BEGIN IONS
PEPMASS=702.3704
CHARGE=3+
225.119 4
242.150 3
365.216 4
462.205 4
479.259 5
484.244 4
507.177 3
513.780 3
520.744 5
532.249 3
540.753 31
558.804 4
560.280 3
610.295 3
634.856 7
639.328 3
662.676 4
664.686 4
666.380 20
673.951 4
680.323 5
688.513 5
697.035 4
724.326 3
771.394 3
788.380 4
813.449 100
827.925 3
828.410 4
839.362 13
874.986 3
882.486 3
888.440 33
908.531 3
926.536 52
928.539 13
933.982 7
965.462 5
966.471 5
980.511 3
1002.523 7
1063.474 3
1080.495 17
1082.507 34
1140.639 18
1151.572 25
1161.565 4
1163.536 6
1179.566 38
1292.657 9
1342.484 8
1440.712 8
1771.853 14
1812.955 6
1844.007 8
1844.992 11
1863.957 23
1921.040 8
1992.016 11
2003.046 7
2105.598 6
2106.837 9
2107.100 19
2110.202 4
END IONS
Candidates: {"LQEEHSLQDVIFK(+86.04)SAFK": "90%"}
Mods: hydroxyisobutyrylation on K13
Formula: C96H149N23O30
Bonds covered: 10 of 16
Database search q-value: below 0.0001
Source protein: Endoplasmic reticulum-Golgi intermediate compartment protein 2 (Ergic2, Q9CR89)
Location: 134-150
Protein's organism: Mus musculus
Precursor neutral mass: 2104.089 Da
Residues the ladder does not order: E3-S6, K13-S14, A15-K17
Fragment ions: 242.150 is b2 | 365.216 is y3 | 540.753 is b9²⁺ | 634.856 is y10²⁺ | 666.380 is y5 | 724.326 is b6 | 813.449 is y6 | 908.531 is y7-H2O | 926.536 is y7 | 965.462 is b8 | 966.471 is b8+i | 1063.474 is b9-NH3 | 1080.495 is b9 | 1140.639 is y9 | 1151.572 is a10 | 1161.565 is b10-H2O | 1179.566 is b10 | 1292.657 is b11 | 1863.957 is y15 | 1992.016 is y16

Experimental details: The origin of the sample is Mus musculus. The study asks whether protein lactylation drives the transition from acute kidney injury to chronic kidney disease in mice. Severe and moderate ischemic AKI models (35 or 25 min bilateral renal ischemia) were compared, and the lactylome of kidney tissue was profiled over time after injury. Sample conditions: material: kidney. The proteins underwent trypsin digestion. Measured on timsTOF Pro. Note that fragments of known charge are reported as if singly charged.